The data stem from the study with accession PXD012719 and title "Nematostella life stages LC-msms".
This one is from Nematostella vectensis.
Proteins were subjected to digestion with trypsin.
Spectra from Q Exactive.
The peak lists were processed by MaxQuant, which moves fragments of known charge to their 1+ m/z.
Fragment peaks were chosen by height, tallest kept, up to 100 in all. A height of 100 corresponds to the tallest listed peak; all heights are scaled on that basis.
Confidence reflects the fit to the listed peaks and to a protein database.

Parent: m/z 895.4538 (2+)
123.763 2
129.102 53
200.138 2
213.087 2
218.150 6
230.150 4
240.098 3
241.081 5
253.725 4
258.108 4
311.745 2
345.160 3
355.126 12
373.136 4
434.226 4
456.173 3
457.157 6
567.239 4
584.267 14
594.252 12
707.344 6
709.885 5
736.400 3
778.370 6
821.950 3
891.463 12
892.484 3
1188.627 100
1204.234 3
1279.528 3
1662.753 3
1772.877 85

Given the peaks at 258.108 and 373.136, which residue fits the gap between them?
They sit 115.028 apart, and that matches aspartate (D) (residue mass 115.027).

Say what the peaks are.
218.150 y2 +AK | 434.226 y4 +SE | 594.252 y5 +C[Carbamidomethyl] | 707.344 y6 +I | 778.370 y7 +A | 891.463 y8 +L | 1188.627 y11 +PTV | 258.108 b2 +QE | 373.136 b3 +D | 129.102 y1-H2O | 200.138 y2-H2O | 240.098 b2-H2O | 241.081 b2-NH3 | 355.126 b3-H2O | 456.173 b4-H2O | 457.157 b4-NH3 | 584.267 b5-H2O | 230.150 internal-TK | 345.160 internal-AIC[Carbamidomethyl]

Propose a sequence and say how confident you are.
QEDTKPTVLAIC[Carbamidomethyl]SEAK
Probability correct: 99%

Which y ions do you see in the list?
y2, y4, y5, y6, y7, y8 and y11.

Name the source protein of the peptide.
Asparagine synthetase [glutamine-hydrolyzing] (NEMVEDRAFT_v1g163815, A7RXD3), residues 149 to 164.

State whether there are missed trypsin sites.
None.